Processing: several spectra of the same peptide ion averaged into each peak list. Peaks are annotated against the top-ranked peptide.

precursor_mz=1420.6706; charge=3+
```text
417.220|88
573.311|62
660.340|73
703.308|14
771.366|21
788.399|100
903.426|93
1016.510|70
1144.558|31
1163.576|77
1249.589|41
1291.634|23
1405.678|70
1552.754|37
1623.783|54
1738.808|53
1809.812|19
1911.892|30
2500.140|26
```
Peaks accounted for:
417.220  y3
573.311  y5
660.340  y6
703.308  b7
771.366  y7-NH3
788.399  y7
903.426  y8
1016.510  y9
1144.558  b11
1163.576  y10
1291.634  y11
1405.678  y12
1552.754  y13
1623.783  y14
1738.808  y15
Match: NASLGEMITNLSGMGVSVPN[+0.9840]GFATTADAFNQFLDQSGVNQR
Assignment confidence: 0.70
Alternative assignments: NASLGEMITN[+0.9840]LSGMGVSVPNGFATTADAFNQFLDQSGVNQR 0.20
The doubt is over which residue is modified.

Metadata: Source species: Escherichia coli. Which fragmentation method? HCD.